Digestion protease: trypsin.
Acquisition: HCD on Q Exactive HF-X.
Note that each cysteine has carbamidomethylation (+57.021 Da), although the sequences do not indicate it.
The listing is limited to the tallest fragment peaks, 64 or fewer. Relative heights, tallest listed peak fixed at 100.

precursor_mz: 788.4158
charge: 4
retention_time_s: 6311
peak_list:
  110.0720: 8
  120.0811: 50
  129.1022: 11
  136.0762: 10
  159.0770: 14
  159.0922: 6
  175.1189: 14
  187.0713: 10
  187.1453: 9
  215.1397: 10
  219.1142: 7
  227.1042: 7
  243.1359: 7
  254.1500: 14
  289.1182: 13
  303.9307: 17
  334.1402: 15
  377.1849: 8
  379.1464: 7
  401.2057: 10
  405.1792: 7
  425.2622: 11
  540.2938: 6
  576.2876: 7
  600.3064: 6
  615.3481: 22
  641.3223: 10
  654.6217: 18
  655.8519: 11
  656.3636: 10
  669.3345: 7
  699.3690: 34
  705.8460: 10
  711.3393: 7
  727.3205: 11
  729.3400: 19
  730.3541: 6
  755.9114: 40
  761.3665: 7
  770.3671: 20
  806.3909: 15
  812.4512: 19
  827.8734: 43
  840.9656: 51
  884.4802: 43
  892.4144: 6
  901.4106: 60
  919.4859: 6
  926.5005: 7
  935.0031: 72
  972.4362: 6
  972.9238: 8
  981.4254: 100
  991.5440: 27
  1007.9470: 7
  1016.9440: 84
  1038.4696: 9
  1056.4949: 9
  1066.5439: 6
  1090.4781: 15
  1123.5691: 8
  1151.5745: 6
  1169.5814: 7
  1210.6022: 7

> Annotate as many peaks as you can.
imm(H): 110.0720
imm(F): 120.0811
b2: 159.0770
y1: 175.1189
internal EG: 187.0713
internal TI-28: 187.1453
internal TI: 215.1397
internal EP: 227.1042
internal LE: 243.1359
b3-18: 254.1500
b4: 401.2057
b7: 600.3064
y4: 615.3481
y11^2: 655.8519
y12^2: 699.3690
b8-18: 711.3393
b8: 729.3400
y13^2: 755.9114
y14^2: 812.4512
y15^2: 840.9656
y16^2: 884.4802
y17-17^2: 926.5005
y17^2: 935.0031
y18^2: 991.5440
b11-18: 1038.4696
b11: 1056.4949
b12: 1169.5814

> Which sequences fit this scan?
ASLEAGAEPETIITSGLISPEGLAIDHFRR, very high

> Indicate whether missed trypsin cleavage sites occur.
Uncut after R29; total 1.